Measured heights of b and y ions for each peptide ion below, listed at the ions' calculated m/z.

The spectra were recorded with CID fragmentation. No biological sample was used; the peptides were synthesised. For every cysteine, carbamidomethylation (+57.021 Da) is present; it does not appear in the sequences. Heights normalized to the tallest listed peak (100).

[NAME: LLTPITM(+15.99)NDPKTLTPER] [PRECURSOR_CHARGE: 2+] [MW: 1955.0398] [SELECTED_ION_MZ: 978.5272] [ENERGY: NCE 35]
# mz | Abund | Ion
401.214 | 6 | y3+
502.262 | 8 | y4+
538.360 | 1 | b5+
615.346 | 2 | y5+
639.408 | 1 | b6+
659.327 | 1 | y11++
671.358 | 1 | b12++
709.851 | 4 | y12++
716.394 | 6 | y6+
786.443 | 2 | b7+
814.919 | 51 | y14++
844.489 | 2 | y7+
865.443 | 19 | y15++
900.486 | 2 | b8+
921.985 | 3 | y16++
941.541 | 100 | y8+
1015.513 | 32 | b9+
1056.568 | 3 | y9+
1170.611 | 4 | y10+
1240.661 | 2 | b11+
1317.647 | 3 | y11+
1341.708 | 1 | b12+
1418.694 | 6 | y12+
1454.792 | 5 | b13+
1555.840 | 6 | b14+
1628.831 | 4 | y14+
1781.935 | 2 | b16+
//

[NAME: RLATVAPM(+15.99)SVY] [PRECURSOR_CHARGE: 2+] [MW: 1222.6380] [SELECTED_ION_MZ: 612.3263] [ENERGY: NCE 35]
# mz | Abund | Ion
428.739 | 12 | b8++
472.255 | 21 | b9++
521.789 | 100 | b10++
541.346 | 41 | b5+
683.307 | 24 | y6+
856.471 | 9 | b8+
943.503 | 9 | b9+
1042.571 | 9 | b10+
//

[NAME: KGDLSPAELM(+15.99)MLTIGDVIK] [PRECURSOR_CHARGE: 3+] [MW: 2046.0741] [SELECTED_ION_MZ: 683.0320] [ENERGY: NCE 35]
# mz | Abund | Ion
260.197 | 5 | y2+
359.265 | 3 | y3+
373.226 | 3 | y7++
399.703 | 3 | b8++
414.235 | 7 | b4+
429.768 | 1 | y8++
456.245 | 6 | b9++
474.292 | 39 | y4+
495.289 | 7 | y9++
501.267 | 18 | b5+
529.763 | 35 | b10++
531.314 | 100 | y5+
568.806 | 14 | y10++
595.283 | 31 | b11++
598.320 | 4 | b6+
625.348 | 13 | y11++
644.398 | 35 | y6+
651.825 | 69 | b12++
669.357 | 6 | b7+
702.349 | 25 | b13++
725.388 | 1 | y13++
745.445 | 70 | y7+
758.891 | 10 | b14++
773.915 | 3 | y14++
787.402 | 77 | b15++
798.399 | 17 | b8+
817.431 | 4 | y15++
844.915 | 12 | b16++
858.529 | 23 | y8+
873.973 | 3 | y16++
894.450 | 29 | b17++
911.483 | 14 | b9+
931.486 | 1 | y17++
950.992 | 59 | b18++
959.997 | 2 | y18++
989.570 | 17 | y9+
1058.519 | 12 | b10+
1136.605 | 4 | y10+
1189.559 | 4 | b11+
1302.643 | 1 | b12+
//

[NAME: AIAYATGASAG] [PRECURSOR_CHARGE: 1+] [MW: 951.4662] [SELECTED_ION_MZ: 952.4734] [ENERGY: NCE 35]
# mz | Abund | Ion
463.215 | 11 | y6+
490.266 | 4 | b5+
534.252 | 6 | y7+
591.314 | 9 | b6+
648.335 | 11 | b7+
697.315 | 11 | y8+
719.372 | 77 | b8+
768.352 | 8 | y9+
806.404 | 70 | b9+
877.441 | 100 | b10+
//

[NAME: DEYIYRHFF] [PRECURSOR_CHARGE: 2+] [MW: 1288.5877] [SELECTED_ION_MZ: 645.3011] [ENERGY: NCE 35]
# mz | Abund | Ion
245.077 | 23 | b2+
313.155 | 26 | y2+
385.193 | 2 | y5++
408.140 | 40 | b3+
441.735 | 9 | y6++
450.214 | 15 | y3+
489.227 | 43 | b7++
521.224 | 10 | b4+
523.266 | 72 | y7++
562.762 | 100 | b8++
587.788 | 59 | y8++
606.315 | 30 | y4+
684.288 | 1 | b5+
769.378 | 80 | y5+
840.389 | 22 | b6+
882.462 | 35 | y6+
977.448 | 65 | b7+
1045.525 | 13 | y7+
1124.516 | 1 | b8+
//

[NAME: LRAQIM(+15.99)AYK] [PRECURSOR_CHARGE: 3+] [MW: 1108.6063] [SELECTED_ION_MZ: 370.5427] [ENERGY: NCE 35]
# mz | Abund | Ion
147.113 | 9 | y1+
235.148 | 18 | b4++
264.628 | 25 | y4++
270.192 | 11 | b2+
291.690 | 22 | b5++
310.176 | 19 | y2+
321.170 | 43 | y5++
341.230 | 4 | b3+
365.207 | 8 | b6++
381.213 | 88 | y3+
400.726 | 10 | b7++
420.718 | 19 | y7++
469.288 | 79 | b4+
482.258 | 10 | b8++
498.768 | 10 | y8++
528.249 | 100 | y4+
582.372 | 21 | b5+
641.333 | 18 | y5+
800.445 | 2 | b7+
//

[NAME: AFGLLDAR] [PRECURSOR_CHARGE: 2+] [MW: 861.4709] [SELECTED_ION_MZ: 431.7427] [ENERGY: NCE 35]
# mz | Abund | Ion
175.119 | 1 | y1+
219.113 | 33 | b2+
246.156 | 15 | y2+
276.134 | 14 | b3+
322.690 | 2 | y6++
361.183 | 47 | y3+
389.218 | 34 | b4+
396.224 | 11 | y7++
474.267 | 74 | y4+
502.302 | 16 | b5+
587.351 | 10 | y5+
617.329 | 7 | b6+
644.373 | 100 | y6+
688.366 | 1 | b7+
//

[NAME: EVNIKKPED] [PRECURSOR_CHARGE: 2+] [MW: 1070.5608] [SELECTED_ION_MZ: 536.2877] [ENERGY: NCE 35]
# mz | Abund | Ion
229.118 | 6 | b2+
343.161 | 25 | b3+
360.140 | 50 | y3+
422.232 | 100 | y7++
456.245 | 12 | b4+
469.769 | 25 | b8++
471.766 | 62 | y8++
488.235 | 50 | y4+
616.330 | 75 | y5+
712.435 | 19 | b6+
729.414 | 25 | y6+
843.457 | 44 | y7+
//

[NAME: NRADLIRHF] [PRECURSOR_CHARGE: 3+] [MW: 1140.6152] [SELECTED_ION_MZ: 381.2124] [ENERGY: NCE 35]
# mz | Abund | Ion
166.086 | 21 | y1+
271.151 | 3 | b2+
286.669 | 6 | y4++
303.145 | 3 | y2+
342.188 | 2 | b3+
343.211 | 88 | y5++
400.724 | 1 | y6++
420.246 | 28 | b7++
436.243 | 2 | y7++
457.215 | 53 | b4+
459.246 | 25 | y3+
488.775 | 100 | b8++
514.293 | 1 | y8++
570.299 | 14 | b5+
572.330 | 11 | y4+
683.383 | 1 | b6+
839.485 | 3 | b7+
//

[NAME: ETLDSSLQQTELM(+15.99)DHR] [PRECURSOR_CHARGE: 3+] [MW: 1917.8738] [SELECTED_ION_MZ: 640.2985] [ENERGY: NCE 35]
# mz | Abund | Ion
231.098 | 2 | b2+
312.178 | 2 | y2+
408.687 | 3 | y6++
459.209 | 6 | b4+
523.240 | 11 | y8++
574.240 | 3 | y4+
587.269 | 29 | y9++
687.324 | 55 | y5+
730.844 | 84 | y12++
788.357 | 100 | y13++
844.899 | 32 | y14++
895.423 | 2 | y15++
//

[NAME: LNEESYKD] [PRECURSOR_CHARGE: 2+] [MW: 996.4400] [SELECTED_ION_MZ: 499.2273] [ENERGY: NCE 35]
# mz | Abund | Ion
228.134 | 34 | b2+
256.621 | 3 | y4++
262.140 | 16 | y2+
357.177 | 13 | b3+
385.664 | 3 | y6++
425.203 | 21 | y3+
432.709 | 27 | b7++
442.685 | 11 | y7++
486.219 | 13 | b4+
512.235 | 33 | y4+
573.251 | 6 | b5+
641.278 | 34 | y5+
736.315 | 40 | b6+
770.320 | 100 | y6+
864.410 | 18 | b7+
884.363 | 24 | y7+
//

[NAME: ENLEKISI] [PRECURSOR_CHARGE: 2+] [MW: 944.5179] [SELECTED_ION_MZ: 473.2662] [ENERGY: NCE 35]
# mz | Abund | Ion
219.134 | 100 | y2+
230.660 | 3 | y4++
332.218 | 10 | y3+
407.719 | 15 | b7++
408.745 | 5 | y7++
460.313 | 46 | y4+
589.356 | 17 | y5+
727.398 | 9 | b6+
814.430 | 13 | b7+
//

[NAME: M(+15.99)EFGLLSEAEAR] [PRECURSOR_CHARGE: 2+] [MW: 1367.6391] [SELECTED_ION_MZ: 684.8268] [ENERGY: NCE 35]
# mz | Abund | Ion
246.156 | 10 | y2+
277.085 | 14 | b2+
375.199 | 10 | y3+
424.154 | 27 | b3+
446.236 | 18 | y4+
473.254 | 3 | y9++
481.175 | 6 | b4+
546.788 | 3 | y10++
575.278 | 25 | y5+
594.259 | 31 | b5+
611.309 | 1 | y11++
662.310 | 100 | y6+
707.343 | 30 | b6+
775.394 | 87 | y7+
794.375 | 9 | b7+
888.479 | 18 | y8+
923.418 | 6 | b8+
945.500 | 69 | y9+
994.455 | 7 | b9+
1092.568 | 48 | y10+
1123.498 | 10 | b10+
1194.535 | 5 | b11+
1221.611 | 3 | y11+
//

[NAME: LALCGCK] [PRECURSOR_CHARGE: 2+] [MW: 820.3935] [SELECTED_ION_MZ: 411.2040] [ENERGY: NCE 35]
# mz | Abund | Ion
185.128 | 38 | b2+
298.213 | 6 | b3+
307.143 | 1 | y2+
319.143 | 30 | y5++
354.662 | 2 | y6++
364.165 | 15 | y3+
458.243 | 3 | b4+
524.196 | 38 | y4+
637.280 | 100 | y5+
675.295 | 2 | b6+
708.317 | 19 | y6+
//